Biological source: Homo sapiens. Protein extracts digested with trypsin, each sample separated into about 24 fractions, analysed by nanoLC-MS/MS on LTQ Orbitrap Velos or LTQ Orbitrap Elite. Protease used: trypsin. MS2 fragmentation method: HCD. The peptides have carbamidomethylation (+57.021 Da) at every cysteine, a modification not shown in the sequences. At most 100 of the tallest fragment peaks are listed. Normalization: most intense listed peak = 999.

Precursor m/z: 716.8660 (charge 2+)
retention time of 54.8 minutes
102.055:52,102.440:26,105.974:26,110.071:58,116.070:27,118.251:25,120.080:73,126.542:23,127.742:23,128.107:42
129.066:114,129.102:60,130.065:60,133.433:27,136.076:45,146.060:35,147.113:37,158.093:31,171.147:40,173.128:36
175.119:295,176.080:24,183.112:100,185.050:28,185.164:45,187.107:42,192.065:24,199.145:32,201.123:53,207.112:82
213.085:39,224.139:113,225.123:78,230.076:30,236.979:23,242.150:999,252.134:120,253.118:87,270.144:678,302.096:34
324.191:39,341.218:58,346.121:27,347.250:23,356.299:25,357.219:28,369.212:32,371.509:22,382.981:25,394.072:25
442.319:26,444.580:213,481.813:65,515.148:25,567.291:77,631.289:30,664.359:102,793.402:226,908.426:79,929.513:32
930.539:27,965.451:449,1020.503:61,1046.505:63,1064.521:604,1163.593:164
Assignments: 102.055 is imm(E); 129.066 is a1+; 158.093 is y1-NH3+; 171.147 is internal VV-CO; 173.128 is internal SL-CO; 175.119 is y1+; 183.112 is internal SL-H2O; 199.145 is internal VV; 201.123 is internal SL; 242.150 is a2+; 252.134 is b2-H2O+; 253.118 is b2-NH3+; 270.144 is b2+; 302.096 is internal GDE; 341.218 is a3+; 346.121 is internal DET; 369.212 is b3+; 664.359 is y6+; 793.402 is y7+; 908.426 is y8+; 965.451 is y9+; 1046.505 is y10-H2O+; 1064.521 is y10+; 1163.593 is y11+
Suggested sequence: (+42.01)-NLVVGDETTSSLR
Reliability: 99%
Mods: acetylation on the N-terminus
Chemical formula: C59H101N17O24
Calculated mass: 1431.7205 Da
Backbone bonds with an ion: 7 of 12
Source protein: Collagen alpha-1(XIV) chain (COL14A1, Q05707)
Order not fixed by the main ion series: N1-L2, T8-L12